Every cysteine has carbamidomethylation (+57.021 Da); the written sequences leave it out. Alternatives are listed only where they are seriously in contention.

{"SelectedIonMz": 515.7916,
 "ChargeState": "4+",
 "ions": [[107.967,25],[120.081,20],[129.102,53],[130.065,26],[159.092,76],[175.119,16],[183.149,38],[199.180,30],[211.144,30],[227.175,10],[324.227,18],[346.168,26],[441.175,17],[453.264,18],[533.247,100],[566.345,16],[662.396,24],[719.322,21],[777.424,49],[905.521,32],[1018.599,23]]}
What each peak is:
* 175.12 = y(1) +R
* 662.40 = y(5)
* 777.42 = y(6) +D
* 905.52 = y(7) +K
* 453.26 = y(7)^2
* 1018.60 = y(8) +I
* 566.35 = y(9)^2 +L
* 533.25 = b(5)
* 719.32 = b(6) +W
* 183.15 = PL-28 internal
* 199.18 = LL-28 internal
* 211.14 = PL internal
* 227.18 = LL internal
* 324.23 = PLL internal
* 120.08 = imm F
* 159.09 = imm W
Possible sequences:
#1 GRGFDWPLLIKDFNLLR (99%)
Intensity explained: 78%; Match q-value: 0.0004; From protein: Beta-glucuronidase (Gusb, P06760); Taxon: Rattus norvegicus; Order taken from the database: G1-D5, P7-L8, F13-L16

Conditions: Material from Rattus norvegicus was analysed. Experimental condition: method: nanoLC-MS/MS, data-dependent acquisition, label-free. The digest was prepared with trypsin.